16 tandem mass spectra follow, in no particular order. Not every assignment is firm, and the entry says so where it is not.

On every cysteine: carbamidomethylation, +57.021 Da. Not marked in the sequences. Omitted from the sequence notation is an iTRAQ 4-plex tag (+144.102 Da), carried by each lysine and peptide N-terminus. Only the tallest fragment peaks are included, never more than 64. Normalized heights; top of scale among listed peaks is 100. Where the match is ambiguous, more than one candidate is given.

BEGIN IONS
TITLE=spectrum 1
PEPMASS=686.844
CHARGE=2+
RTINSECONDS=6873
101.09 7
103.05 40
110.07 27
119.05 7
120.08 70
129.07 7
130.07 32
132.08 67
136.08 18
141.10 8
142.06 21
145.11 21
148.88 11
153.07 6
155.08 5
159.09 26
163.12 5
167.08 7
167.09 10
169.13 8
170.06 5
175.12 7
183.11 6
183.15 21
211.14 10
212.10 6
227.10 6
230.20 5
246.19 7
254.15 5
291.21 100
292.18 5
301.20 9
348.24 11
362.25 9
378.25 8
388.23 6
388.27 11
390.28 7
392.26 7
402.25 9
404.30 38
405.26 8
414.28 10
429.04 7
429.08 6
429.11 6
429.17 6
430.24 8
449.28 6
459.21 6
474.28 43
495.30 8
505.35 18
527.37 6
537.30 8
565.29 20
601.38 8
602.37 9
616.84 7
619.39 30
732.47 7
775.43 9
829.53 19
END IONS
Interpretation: none found

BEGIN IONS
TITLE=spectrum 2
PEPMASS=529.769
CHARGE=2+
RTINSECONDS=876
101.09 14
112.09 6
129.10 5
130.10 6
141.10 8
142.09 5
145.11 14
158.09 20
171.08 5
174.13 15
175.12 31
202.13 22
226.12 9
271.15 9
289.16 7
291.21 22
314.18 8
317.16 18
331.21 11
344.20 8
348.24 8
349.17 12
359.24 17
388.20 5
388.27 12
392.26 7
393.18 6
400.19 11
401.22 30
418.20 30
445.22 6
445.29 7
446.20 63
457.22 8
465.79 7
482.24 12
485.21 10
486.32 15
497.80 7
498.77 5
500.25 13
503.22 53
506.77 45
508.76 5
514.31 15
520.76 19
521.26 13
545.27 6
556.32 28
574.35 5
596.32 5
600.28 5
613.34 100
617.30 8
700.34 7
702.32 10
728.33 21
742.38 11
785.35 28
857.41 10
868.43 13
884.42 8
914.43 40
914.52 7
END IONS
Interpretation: GDQGLPGDR
Estimated probability: 40%
Interpreted peaks:
- immonium R-NH3, 112.09
- whole tag, 145.11
- y1-NH3, 158.09
- a1, 174.13
- y1, 175.12
- b1, 202.13
- a2, 289.16
- b2, 317.16
- b3, 445.22
- b4-NH3, 485.21
- p-H2O++, 520.76
- p-NH3++, 521.26
- y6-H2O, 596.32
- y7, 742.38
- y8, 857.41
- b8, 884.42

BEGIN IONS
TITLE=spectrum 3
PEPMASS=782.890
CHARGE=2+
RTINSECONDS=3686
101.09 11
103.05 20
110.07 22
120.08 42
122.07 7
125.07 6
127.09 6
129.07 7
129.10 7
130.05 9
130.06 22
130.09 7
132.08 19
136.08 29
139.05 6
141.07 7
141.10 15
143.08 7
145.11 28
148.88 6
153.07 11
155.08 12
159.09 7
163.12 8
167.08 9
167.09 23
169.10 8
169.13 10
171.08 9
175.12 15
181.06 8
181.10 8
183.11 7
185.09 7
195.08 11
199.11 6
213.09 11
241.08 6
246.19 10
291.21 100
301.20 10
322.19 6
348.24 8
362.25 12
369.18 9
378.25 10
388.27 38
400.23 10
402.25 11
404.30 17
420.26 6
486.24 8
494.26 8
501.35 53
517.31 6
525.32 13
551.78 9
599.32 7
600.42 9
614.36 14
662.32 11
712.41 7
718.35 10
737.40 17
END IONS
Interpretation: unassigned

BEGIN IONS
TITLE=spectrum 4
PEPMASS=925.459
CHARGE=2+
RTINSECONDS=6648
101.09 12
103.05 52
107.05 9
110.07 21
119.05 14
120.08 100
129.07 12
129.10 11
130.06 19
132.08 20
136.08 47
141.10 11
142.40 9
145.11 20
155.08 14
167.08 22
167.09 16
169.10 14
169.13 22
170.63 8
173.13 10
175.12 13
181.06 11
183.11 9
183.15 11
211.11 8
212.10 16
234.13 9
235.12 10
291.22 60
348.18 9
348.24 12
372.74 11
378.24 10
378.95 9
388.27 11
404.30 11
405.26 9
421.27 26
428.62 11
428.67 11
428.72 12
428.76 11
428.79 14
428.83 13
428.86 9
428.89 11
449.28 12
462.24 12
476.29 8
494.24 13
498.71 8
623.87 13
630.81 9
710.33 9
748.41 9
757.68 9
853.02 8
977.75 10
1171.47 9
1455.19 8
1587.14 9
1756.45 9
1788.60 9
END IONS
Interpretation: no reliable match

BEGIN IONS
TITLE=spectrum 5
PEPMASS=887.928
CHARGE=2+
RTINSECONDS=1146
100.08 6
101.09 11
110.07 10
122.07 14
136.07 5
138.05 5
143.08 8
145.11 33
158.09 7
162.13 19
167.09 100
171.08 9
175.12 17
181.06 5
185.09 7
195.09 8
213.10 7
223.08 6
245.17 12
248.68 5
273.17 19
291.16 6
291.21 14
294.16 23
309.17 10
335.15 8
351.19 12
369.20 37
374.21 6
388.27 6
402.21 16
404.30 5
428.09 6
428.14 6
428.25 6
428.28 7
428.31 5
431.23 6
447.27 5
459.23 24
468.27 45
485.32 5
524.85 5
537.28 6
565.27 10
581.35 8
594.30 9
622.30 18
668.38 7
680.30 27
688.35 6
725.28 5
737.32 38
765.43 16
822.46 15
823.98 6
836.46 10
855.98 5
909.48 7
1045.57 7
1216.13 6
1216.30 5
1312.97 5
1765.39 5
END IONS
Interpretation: unassigned

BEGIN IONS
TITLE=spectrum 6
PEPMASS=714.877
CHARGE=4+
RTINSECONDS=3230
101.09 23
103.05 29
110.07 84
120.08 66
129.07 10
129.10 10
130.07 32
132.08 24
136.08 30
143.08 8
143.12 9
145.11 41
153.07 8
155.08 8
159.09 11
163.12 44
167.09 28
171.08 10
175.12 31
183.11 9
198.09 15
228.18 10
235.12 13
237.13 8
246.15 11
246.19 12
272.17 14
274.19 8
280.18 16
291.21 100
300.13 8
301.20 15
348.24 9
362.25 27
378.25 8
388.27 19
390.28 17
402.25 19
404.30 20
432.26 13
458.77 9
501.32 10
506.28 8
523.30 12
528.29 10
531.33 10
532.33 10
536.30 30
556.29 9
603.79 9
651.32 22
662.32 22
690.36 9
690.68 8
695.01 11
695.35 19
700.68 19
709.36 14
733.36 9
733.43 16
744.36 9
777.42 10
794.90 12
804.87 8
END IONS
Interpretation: no reliable match

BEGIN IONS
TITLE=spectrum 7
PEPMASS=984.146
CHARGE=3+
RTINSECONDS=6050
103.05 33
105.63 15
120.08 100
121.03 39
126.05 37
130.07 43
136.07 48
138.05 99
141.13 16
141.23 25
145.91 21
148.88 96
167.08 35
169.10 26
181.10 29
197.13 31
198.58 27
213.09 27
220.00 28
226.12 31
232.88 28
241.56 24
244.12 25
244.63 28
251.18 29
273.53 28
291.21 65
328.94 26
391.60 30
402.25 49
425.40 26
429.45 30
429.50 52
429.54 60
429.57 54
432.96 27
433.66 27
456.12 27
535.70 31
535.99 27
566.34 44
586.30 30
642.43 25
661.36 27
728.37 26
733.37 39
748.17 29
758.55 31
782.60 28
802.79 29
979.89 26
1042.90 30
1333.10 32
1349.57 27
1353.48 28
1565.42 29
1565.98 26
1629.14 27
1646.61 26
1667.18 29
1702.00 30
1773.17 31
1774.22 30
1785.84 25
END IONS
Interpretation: none found

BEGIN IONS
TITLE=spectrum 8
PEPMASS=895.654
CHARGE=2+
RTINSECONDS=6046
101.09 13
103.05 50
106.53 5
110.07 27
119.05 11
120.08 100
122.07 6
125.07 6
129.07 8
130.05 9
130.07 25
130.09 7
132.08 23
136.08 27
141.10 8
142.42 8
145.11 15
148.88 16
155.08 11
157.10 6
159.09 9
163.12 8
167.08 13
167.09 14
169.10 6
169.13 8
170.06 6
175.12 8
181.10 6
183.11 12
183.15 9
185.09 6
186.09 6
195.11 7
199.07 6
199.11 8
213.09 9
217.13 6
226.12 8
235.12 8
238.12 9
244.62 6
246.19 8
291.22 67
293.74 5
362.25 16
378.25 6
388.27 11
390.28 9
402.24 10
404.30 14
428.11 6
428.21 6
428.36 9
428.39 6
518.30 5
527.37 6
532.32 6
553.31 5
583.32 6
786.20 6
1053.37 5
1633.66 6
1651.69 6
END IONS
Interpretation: not identified

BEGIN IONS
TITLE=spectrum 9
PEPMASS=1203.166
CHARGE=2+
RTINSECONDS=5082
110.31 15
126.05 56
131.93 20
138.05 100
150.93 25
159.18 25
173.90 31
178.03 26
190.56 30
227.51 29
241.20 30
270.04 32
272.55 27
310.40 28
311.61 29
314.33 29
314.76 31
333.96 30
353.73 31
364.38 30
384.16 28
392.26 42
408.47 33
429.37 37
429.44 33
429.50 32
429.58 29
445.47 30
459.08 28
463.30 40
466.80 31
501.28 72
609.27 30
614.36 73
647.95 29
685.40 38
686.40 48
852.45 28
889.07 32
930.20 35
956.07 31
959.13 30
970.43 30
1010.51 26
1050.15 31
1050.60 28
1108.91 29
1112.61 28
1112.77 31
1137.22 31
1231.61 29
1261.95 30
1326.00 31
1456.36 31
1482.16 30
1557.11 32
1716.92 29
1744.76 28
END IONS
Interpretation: EINLAPDSSSVVVSGLMVATK
Estimated probability: 90%
Interpreted peaks:
- y2, 392.26
- y3, 463.30
- b3, 501.28
- b4, 614.36
- b5, 685.40
- y16-NH3++, 852.45

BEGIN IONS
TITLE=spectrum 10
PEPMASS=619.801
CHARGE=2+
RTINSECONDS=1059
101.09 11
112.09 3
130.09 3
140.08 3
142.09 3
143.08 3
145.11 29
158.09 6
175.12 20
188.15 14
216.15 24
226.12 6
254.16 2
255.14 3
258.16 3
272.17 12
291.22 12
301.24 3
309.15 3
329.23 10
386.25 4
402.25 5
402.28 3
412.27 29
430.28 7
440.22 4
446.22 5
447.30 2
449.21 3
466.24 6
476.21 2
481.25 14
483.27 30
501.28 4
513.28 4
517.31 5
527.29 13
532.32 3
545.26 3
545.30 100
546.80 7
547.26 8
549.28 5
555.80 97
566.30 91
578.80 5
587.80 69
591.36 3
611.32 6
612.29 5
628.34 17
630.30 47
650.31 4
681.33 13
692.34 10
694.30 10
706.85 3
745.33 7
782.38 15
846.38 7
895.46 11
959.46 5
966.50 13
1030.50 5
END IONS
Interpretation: ALTDM[Oxidation]PQM[Oxidation]R
Estimated probability: 99%
Interpreted peaks:
- immonium R-NH3, 112.09
- whole tag, 145.11
- y1-NH3, 158.09
- y1, 175.12
- a1, 188.15
- b1, 216.15
- y2-CH4SO, 258.16
- a2, 301.24
- b2, 329.23
- a3, 402.28
- b3-H2O, 412.27
- b3, 430.28
- y4-CH4SO, 483.27
- a4, 517.31
- b4-H2O, 527.29
- b4, 545.30
- y4, 547.26
- p-CH4SO++, 587.80
- b5-CH4SO, 628.34
- y5-CH4SO, 630.30
- b5, 692.34
- y5, 694.30
- y6-CH4SO, 745.33
- y7-CH4SO, 846.38
- y8-CH4SO, 959.46

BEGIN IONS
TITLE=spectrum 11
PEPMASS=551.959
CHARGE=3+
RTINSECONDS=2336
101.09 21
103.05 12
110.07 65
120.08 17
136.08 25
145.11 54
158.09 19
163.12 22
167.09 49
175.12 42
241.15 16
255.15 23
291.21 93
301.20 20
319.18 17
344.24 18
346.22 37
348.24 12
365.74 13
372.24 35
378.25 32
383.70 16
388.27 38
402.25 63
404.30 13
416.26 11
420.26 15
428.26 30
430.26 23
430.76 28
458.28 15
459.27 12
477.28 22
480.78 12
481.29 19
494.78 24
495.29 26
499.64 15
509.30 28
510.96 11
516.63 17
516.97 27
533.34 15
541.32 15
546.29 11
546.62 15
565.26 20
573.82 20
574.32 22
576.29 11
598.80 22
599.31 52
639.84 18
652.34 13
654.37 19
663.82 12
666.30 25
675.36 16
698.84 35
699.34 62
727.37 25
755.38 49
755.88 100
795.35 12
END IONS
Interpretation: LAEKEETGMAMR
Estimated probability: 99%
Interpreted peaks:
- whole tag, 145.11
- y1-NH3, 158.09
- y1, 175.12
- b4++, 365.74
- b5++, 430.26
- b3, 458.28
- b6++, 494.78
- b6++ 13C, 495.29
- p-NH3+++, 546.29
- p-NH3+++ 13C, 546.62
- y5, 565.26
- b8++, 573.82
- b8++ 13C, 574.32
- y9++, 598.80
- y6, 666.30
- y11++, 698.84
- y7, 795.35

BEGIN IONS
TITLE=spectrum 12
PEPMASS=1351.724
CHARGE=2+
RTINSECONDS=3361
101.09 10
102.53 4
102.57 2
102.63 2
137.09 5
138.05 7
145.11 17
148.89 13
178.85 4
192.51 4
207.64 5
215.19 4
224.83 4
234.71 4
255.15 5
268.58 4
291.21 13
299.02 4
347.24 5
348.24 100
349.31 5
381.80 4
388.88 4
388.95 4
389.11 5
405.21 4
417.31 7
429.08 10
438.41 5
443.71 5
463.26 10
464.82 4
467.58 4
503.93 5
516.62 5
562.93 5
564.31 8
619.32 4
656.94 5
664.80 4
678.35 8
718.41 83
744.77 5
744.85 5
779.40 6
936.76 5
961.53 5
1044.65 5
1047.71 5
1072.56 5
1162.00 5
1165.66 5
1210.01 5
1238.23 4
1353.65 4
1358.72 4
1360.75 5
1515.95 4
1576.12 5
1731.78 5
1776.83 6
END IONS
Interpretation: KWDPYKQGFGNVATNTDGK
Estimated probability: 90%
Interpreted peaks:
- whole tag, 145.11
- y1, 291.21
- y2, 348.24
- b1, 417.31
- y3, 463.26
- y4, 564.31
- y5, 678.35
- b3, 718.41
- y6, 779.40

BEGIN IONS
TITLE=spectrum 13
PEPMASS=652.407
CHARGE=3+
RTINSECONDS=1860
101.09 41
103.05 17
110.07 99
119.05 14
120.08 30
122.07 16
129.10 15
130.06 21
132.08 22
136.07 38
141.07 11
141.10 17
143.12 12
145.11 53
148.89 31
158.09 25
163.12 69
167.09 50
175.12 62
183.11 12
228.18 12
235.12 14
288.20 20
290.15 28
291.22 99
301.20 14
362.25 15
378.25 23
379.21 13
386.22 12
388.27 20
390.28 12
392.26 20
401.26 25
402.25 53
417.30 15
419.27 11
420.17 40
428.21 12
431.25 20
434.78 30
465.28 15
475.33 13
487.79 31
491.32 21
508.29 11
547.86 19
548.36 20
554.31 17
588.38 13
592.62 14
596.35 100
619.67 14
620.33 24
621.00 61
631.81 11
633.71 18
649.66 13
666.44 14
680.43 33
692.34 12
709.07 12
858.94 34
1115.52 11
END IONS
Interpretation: KVESELIKPINPR
Estimated probability: 99%
Interpreted peaks:
- whole tag, 145.11
- y1-NH3, 158.09
- y1, 175.12
- y3, 386.22
- b1, 417.30
- b5++, 431.25
- y6++, 434.78
- b6++, 487.79
- y7++, 491.32
- y8++, 547.86
- y8++ 13C, 548.36
- y5, 596.35
- b8++, 680.43

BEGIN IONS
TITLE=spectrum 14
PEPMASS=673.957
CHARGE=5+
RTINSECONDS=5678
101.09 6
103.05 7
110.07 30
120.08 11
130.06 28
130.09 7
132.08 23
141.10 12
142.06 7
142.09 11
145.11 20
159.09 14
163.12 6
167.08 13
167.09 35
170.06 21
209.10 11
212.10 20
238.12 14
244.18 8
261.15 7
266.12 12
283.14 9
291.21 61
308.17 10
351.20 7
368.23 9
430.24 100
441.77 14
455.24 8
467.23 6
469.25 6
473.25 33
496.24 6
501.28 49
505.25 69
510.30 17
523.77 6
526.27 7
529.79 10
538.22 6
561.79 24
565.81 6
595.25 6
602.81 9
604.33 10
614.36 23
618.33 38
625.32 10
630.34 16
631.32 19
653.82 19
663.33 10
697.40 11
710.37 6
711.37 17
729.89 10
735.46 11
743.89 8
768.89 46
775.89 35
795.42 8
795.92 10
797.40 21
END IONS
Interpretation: SM[Oxidation]GGKEDLIWELLNQAQEHFGKDK
Estimated probability: 90%
Interpreted peaks:
- immonium H, 110.07
- immonium F, 120.08
- whole tag, 145.11
- immonium W, 159.09
- y1, 291.21
- y4++, 368.23
- y5++, 441.77
- b7-H2O++, 496.24
- b7++, 505.25
- y6++, 510.30
- b8++, 561.79
- y7-H2O++, 565.81
- b9++, 618.33
- y8-NH3++, 630.34
- b10++, 711.37
- y10-NH3++, 729.89
- y4, 735.46
- b11++, 775.89
- y11++, 795.42
- y11++ 13C, 795.92

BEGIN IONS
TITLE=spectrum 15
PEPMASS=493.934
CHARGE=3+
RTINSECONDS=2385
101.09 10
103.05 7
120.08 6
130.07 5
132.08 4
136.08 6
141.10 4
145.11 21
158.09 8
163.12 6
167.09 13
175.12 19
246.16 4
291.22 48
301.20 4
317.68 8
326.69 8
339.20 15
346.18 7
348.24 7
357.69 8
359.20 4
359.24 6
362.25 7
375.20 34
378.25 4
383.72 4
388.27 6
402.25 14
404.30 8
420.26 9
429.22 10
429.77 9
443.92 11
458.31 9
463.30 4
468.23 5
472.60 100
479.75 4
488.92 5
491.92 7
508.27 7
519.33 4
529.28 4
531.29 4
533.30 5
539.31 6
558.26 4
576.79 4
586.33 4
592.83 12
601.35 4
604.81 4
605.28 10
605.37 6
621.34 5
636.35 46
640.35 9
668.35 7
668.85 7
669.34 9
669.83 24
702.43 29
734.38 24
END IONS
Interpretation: SGGM[Oxidation]ERPFVLAR
Estimated probability: 90%
Interpreted peaks:
- immonium F, 120.08
- whole tag, 145.11
- y1-NH3, 158.09
- y1, 175.12
- y2, 246.16
- b3, 346.18
- y3, 359.24
- b4-CH4SO, 429.22
- y7++, 429.77
- y4, 458.31
- p-CH4SO+++, 472.60
- b5-CH4SO, 558.26
- y5, 605.37
- y6, 702.43

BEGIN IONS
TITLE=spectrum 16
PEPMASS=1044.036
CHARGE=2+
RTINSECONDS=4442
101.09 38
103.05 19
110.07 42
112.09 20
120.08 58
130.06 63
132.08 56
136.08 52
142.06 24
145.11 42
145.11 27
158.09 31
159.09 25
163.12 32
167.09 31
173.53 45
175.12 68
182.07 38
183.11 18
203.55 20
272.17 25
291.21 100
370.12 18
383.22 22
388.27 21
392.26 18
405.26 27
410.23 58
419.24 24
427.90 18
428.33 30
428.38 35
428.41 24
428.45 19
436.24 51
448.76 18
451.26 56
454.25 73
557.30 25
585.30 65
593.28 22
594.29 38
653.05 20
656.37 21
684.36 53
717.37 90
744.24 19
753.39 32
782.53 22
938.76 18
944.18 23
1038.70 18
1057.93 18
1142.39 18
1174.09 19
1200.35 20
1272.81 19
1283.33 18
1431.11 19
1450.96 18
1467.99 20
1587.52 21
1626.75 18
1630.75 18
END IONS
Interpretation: HTAMVSWGGVSIPNSPFR
Estimated probability: 90%
Interpreted peaks:
- immonium H, 110.07
- immonium R-NH3, 112.09
- immonium F, 120.08
- whole tag, 145.11
- y1-NH3, 158.09
- immonium W, 159.09
- y1, 175.12
- b2, 383.22
- y3, 419.24
- b3-H2O, 436.24
- b3, 454.25
- a4, 557.30
- b4, 585.30
- a5, 656.37
- b5, 684.36
- y6, 717.37
- b6-H2O, 753.39

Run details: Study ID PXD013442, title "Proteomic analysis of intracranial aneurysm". organism=Homo sapiens. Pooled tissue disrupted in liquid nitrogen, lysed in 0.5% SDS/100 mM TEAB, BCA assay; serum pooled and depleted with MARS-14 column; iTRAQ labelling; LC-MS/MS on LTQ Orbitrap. Experimental condition: material: brain vessel tissue; groups in itraq mix: control and three intracranial aneurysm subgroups (pooled). Protease used: trypsin. Recorded with HCD fragmentation (instrument: LTQ Orbitrap).